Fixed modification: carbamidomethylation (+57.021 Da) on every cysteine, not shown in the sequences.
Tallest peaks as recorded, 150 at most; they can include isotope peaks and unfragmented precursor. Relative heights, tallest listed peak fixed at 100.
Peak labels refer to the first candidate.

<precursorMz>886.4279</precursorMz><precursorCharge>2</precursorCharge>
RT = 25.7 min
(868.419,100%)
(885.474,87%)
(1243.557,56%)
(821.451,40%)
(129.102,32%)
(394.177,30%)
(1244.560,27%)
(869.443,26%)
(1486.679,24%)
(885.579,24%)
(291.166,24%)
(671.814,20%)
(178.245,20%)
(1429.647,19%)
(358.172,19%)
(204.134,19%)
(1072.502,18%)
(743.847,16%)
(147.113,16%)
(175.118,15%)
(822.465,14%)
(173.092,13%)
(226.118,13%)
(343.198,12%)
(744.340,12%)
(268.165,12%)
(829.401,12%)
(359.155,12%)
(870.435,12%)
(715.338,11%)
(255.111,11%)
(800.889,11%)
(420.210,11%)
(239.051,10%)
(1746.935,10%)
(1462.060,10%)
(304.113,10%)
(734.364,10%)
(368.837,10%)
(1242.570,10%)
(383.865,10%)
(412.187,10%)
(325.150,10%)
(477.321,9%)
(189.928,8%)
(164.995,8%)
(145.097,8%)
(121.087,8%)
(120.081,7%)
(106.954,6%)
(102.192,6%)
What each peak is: y1 +K = 147.113; y2 +G = 204.134; y3 +S = 291.166; y4 +Q[Deamidated] = 420.210; y8 = 870.435; y10 +SD = 1072.502; y12 +GN = 1243.557; y13 2+ +V = 671.814; y14 +S = 1429.647; y14 2+ = 715.338; y15 +G = 1486.679; y15 2+ = 743.847; b2 +AT = 173.092; b4 +IG = 343.198; y1-H2O = 129.102; b3-H2O = 268.165; a2 = 145.097; internal-SVGN = 358.172; y12 isotope = 1244.560
Possible peptides:
  ATIGSVGNSDHALEQ[Deamidated]SGK - very high
PTMs: deamidation on Q15; Elemental formula: C72H118N22O30; Mass error: +1.6 ppm; Intensity explained: 39%; Taxon: Prevotella intermedia; Precursor neutral mass: 1770.841 Da

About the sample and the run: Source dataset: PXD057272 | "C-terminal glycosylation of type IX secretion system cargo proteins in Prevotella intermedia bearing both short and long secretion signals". Sampled organism(s): Prevotella intermedia ATCC 25611 = DSM 20706. Experimental condition: strain: ATCC 25611; medium: brain-heart infusion and tryptic soy broth with hemin, vitamin K and cysteine; time: 24 h growth. Proteins were digested with trypsin. Acquisition instrument: Orbitrap Fusion Lumos.